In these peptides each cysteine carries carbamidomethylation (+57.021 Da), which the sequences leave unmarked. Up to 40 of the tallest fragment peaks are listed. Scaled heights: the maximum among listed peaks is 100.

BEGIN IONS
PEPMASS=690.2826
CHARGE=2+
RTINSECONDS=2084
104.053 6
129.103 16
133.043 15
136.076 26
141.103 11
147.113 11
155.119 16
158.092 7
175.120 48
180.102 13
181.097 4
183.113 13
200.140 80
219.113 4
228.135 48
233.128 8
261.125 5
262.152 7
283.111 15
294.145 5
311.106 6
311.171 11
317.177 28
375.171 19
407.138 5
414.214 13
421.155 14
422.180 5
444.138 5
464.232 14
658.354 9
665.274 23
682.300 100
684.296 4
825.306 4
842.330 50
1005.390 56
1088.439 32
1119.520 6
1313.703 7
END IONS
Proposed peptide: NIM[Oxidation]YCPYCSR
Estimated confidence: almost certain
PTMs: oxidation on M3; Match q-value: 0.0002; Neutral mass: 1378.551 Da
Annotation: {"682.30": "y5", "200.14": "a2", "1005.39": "y7", "842.33": "y6", "175.12": "y1", "228.14": "b2", "1088.44": "y8-CH4SO", "136.08": "imm. Y", "665.27": "y5-NH3", "375.17": "b3", "133.04": "imm. C(cam)", "283.11": "internal M[Oxidation]Y-CO", "421.16": "internal YCP", "311.17": "b3-CH4SO", "262.15": "y2", "158.09": "y1-NH3", "104.05": "imm. M", "311.11": "internal M[Oxidation]Y", "261.13": "internal IM[Oxidation]", "422.18": "y3", "825.31": "y6-NH3"}

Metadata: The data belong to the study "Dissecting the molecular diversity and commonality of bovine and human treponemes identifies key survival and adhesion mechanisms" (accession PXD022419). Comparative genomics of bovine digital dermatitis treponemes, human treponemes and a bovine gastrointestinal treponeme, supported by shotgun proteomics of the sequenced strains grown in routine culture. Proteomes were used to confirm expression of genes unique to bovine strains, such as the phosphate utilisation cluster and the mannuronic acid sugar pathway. Sample details: material: cell pellet. The protease here was trypsin. These spectra were measured on Q Exactive.